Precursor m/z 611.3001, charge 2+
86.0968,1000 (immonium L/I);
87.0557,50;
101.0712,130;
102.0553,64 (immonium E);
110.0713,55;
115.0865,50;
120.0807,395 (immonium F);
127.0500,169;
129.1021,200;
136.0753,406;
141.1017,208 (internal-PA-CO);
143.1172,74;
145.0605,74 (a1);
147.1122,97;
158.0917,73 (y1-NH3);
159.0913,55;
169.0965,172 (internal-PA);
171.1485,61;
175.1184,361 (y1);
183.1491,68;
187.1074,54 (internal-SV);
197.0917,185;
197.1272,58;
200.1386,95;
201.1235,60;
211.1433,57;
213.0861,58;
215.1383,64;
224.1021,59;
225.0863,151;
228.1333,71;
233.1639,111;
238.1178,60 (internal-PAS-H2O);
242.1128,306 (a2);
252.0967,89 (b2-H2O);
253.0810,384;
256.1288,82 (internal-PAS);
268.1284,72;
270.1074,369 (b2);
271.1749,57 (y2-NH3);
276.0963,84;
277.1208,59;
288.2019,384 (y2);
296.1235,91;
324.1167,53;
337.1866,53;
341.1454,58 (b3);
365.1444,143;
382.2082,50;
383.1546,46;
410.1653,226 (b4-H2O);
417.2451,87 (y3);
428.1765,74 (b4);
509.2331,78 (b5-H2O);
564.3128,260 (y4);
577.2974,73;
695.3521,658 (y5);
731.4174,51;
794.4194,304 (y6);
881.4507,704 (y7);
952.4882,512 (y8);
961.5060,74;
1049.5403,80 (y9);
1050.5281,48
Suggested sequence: D[Carbamidomethyl]PASVMFELR [low]; alternatively [Carbamidomethyl]-DPASVMFELR [very low]
Species: Phaeodactylum tricornutum

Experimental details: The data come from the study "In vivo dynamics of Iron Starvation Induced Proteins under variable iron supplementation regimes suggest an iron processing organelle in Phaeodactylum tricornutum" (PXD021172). Taxon: Phaeodactylum tricornutum. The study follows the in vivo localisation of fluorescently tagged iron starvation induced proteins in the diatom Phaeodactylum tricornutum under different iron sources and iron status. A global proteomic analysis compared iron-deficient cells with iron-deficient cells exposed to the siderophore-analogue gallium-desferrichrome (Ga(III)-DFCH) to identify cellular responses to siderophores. Conditions of this sample: material: cells. Proteins were proteolysed with trypsin. MS instrument: Q Exactive Plus.